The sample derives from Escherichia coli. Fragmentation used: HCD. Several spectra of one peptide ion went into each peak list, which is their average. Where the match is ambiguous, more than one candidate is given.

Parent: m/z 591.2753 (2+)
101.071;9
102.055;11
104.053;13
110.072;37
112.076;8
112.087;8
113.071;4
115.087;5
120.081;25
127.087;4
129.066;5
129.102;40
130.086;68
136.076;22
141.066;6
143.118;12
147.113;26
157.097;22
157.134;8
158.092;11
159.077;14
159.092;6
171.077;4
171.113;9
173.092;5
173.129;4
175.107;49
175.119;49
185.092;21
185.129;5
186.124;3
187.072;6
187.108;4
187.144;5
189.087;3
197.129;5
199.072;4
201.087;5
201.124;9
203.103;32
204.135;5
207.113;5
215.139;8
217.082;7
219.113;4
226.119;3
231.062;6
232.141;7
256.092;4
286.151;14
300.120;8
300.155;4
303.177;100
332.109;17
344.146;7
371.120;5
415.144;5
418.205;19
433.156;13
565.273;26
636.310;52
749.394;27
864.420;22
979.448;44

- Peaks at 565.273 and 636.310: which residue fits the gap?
  The spacing of 71.037 matches alanine (A), whose residue mass is 71.037.

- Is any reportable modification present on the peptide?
  No, none to report.

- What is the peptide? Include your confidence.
  TTDDLAFDQR
Conf.: 0.99

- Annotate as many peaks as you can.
  303.177  y2
636.310  y5
175.119  y1
175.107  a2
979.448  y8
203.103  b2
749.394  y6
565.273  y4
120.081  imm. F
864.420  y7
185.092  b2-18
418.205  y3
332.109  int(TDD)
286.151  y2-17
433.156  b4
158.092  y1-17
101.071  imm. Q
300.120  b3-18
112.087  imm. R-17
157.134  int(LA-28)
344.146  int(DDL)
217.082  int(TD)
231.062  int(DD)
185.129  int(LA)
415.144  b4-18
219.113  int(AF)
300.155  int(DLA)
199.072  int(TD-18)
189.087  int(TD-28)

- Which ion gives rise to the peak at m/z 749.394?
  At m/z 749.394: y6, corresponding to the last 6 residues (LAFDQR), charge 1+.